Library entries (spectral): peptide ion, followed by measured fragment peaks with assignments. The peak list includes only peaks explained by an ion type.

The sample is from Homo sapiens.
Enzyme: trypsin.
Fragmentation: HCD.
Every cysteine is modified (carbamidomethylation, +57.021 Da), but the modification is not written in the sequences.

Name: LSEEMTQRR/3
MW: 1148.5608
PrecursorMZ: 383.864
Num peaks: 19
112.09 1 imm(R-17)
173.13 6 a2
175.12 6 y1
189.09 4 internal-SE-28
201.13 3 b2
217.08 5 internal-SE
346.13 2 internal-SEE
346.19 9 y5(2+)
401.71 2 y6-18(2+)
402.20 1 y6-17(2+)
410.71 14 y6(2+)
442.26 3 y3-17
466.23 5 y7-18(2+)
475.23 28 y7(2+)
509.74 5 y8-18(2+)
518.75 100 y8(2+)
543.30 6 y4-17
674.34 4 y5-17
803.39 5 y6-17
P(correct): 99%